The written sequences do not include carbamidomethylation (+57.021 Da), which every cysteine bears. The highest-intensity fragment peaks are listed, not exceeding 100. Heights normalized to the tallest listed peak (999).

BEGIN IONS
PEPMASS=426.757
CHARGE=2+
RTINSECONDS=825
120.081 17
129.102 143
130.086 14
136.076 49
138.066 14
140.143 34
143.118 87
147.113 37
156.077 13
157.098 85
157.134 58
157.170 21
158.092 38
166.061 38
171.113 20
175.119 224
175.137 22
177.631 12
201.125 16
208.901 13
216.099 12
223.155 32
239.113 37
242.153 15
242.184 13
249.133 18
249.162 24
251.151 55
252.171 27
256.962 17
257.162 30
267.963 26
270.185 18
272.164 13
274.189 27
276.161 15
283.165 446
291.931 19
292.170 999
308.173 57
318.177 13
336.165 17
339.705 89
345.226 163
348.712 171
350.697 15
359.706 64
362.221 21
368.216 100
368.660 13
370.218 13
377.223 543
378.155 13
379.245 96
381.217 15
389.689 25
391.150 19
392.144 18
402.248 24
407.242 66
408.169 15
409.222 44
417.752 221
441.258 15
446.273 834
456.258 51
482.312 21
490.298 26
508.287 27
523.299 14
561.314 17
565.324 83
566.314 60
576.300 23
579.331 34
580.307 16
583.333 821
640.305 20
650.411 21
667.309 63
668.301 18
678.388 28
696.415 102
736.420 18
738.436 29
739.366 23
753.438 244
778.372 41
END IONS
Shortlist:
* VGIHTAVR (50%)
* VGLHTAVR (50%)
These differ only by I and L, which have the same mass.
Interpreted peaks (first sequence): 292.170 [y5^2+] | 446.273 [y4] | 583.333 [y5] | 377.223 [y7^2+] | 283.165 [y5-H2O^2+] | 753.438 [y7] | 175.119 [y1] | 417.752 [prec-H2O^2+] | 348.712 [y6^2+] | 345.226 [y3] | 129.102 [a2] | 696.415 [y6] | 368.216 [y7-H2O^2+] | 379.245 [a4] | 339.705 [b7^2+] | 143.118 [internal-GI-CO] | 157.098 [b2] | 565.324 [y5-H2O] | 407.242 [b4] | 566.314 [y5-NH3] | 308.173 [internal-GIH] | 251.151 [internal-IH] | 409.222 [internal-GIHT] | 158.092 [y1-NH3] | 239.113 [internal-HT] | 579.331 [b6] | 223.155 [internal-IH-CO] | 257.162 [y2-NH3] | 678.388 [b7] | 274.189 [y2] | 252.171 [b3-H2O] | 508.287 [b5] | 171.113 [internal-GI] | 270.185 [b3] | 736.420 [y7-NH3] | 561.314 [b6-H2O] | 242.184 [a3]

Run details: Digestion of the proteins employed trypsin. Tandem mass spectra were obtained on LTQ Orbitrap Elite by means of HCD fragmentation.